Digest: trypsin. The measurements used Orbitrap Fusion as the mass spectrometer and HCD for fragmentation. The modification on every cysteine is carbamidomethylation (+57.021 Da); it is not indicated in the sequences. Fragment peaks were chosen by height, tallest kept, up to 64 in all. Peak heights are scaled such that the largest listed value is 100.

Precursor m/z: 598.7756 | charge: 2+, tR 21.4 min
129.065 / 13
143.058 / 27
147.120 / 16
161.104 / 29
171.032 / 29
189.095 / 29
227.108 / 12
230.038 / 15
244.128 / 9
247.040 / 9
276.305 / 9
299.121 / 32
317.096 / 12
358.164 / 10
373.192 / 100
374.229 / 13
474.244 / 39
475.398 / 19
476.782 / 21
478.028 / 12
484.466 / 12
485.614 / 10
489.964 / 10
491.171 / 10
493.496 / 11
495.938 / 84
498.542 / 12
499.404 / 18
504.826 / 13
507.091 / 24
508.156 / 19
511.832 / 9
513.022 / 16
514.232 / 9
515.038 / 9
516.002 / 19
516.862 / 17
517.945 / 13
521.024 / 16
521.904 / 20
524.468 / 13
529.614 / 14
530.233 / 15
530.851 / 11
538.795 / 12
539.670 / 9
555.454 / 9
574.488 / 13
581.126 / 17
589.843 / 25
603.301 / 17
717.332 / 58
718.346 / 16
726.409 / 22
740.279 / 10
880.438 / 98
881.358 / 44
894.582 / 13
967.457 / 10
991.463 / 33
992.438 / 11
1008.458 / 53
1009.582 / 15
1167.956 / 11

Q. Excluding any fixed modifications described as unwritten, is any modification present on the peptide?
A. None.

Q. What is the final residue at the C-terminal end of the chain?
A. The residue is lysine (K).

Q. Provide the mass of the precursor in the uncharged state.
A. 1195.537 Da, obtained as 2 × (m/z − 1.00728).

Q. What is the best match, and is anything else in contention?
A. STQYNETPEK - firm, 99%

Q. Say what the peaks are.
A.
y3	373.192
y4	474.244
y5	603.301
y6	717.332
y6 iso1	718.346
y7	880.438
y8-NH3	991.463
y8	1008.458

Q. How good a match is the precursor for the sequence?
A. With a calculated m/z of 598.7751, the error comes to +0.8 ppm.